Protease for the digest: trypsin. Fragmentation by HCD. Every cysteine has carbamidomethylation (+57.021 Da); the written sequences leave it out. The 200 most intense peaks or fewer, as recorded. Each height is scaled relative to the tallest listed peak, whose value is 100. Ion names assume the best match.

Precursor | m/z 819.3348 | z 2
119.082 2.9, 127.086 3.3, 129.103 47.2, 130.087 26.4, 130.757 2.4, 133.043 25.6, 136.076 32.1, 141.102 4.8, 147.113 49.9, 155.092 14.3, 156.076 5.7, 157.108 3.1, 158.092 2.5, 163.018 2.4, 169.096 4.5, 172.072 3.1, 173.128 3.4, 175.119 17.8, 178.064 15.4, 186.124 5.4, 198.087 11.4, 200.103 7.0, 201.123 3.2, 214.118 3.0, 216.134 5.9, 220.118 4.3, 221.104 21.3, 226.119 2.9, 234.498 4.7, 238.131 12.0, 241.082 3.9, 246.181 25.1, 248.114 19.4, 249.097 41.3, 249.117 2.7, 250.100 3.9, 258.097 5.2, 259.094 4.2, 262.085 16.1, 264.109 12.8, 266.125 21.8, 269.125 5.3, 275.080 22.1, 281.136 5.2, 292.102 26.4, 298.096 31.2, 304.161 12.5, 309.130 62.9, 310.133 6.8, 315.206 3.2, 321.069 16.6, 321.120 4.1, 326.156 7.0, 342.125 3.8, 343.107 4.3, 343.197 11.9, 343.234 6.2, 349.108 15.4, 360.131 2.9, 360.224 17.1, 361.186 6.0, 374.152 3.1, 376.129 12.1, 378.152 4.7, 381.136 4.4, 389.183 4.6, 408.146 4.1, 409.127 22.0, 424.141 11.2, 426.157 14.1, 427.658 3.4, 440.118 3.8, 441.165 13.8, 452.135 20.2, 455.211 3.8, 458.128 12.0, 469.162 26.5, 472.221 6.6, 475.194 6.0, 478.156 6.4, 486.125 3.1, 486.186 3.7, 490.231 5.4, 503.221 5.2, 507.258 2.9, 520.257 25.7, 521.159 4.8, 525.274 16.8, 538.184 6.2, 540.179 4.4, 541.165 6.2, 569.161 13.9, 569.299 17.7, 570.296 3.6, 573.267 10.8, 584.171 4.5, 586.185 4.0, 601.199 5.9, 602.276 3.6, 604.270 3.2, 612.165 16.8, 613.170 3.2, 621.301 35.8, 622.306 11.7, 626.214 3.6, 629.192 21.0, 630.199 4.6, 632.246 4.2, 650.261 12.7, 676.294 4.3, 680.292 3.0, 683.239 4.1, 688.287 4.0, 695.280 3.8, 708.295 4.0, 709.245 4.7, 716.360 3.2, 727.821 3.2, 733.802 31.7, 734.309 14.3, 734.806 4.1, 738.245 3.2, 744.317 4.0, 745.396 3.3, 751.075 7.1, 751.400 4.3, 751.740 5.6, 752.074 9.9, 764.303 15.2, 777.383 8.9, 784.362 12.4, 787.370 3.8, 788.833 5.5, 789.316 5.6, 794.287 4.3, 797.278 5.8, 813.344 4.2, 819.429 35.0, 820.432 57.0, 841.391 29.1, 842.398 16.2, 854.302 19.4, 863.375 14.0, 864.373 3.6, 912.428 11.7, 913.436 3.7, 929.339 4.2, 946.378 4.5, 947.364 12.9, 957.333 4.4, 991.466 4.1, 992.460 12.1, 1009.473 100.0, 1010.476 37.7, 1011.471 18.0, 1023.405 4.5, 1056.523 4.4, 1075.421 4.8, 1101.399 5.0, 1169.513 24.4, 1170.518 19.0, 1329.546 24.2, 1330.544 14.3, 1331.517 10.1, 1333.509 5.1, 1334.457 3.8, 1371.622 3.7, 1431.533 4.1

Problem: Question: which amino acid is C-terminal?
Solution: Lysine, i.e. K.

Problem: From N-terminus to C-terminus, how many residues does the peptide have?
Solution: The peptide is 13 residues long.

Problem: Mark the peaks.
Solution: 147.113 y1 +K | 246.181 y2 +V | 360.224 y3 +N | 520.257 y4 +C | 621.301 y5 +T | 784.362 y6 +Y | 841.391 y7 +G | 912.428 y8 +A | 1009.473 y9 +P | 1169.513 y10 +C | 1329.546 y11 +C | 733.802 y12 2+ +H | 172.072 b1 +[Carbamyl]-Q | 309.130 b2 +H | 469.162 b3 +C | 629.192 b4 +C | 797.278 b6 +PA | 854.302 b7 +G | 427.658 b7 2+ | 129.103 y1-H2O | 130.087 y1-NH3 | 343.197 y3-NH3 | 503.221 y4-NH3 | 604.270 y5-NH3 | 991.466 y9-H2O | 992.460 y9-NH3 | 292.102 b2-NH3 | 452.135 b3-NH3 | 612.165 b4-NH3 | 1101.399 b9-NH3 | 281.136 a2 | 441.165 a3 | 601.199 a4 | 141.102 internal PA-CO | 169.096 internal PA | 186.124 internal NV-CO | 214.118 internal NV | 226.119 internal PAG | 262.085 internal TC | 275.080 internal CN | 298.096 internal HC | 321.069 internal CC | 376.129 internal TCN | 389.183 internal PAGY | 458.128 internal HCC | 475.194 internal TCNV | 490.231 internal PAGYT | 650.261 internal PAGYTC | 133.043 C(cam) immonium | 136.076 Y immonium | 310.133 b2 13C | 613.170 b4-NH3 13C | 622.306 y5 13C | 630.199 b4 13C | 734.309 y12 2+ 13C | 734.806 y12 2+ 13C2 | 842.398 y7 13C | 913.436 y8 13C | 1010.476 y9 13C | 1011.471 y9 13C2 | 1170.518 y10 13C | 1330.544 y11 13C

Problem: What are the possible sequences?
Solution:
1. [Carbamyl]-QHCCPAGYTCNVK (confidence 99%)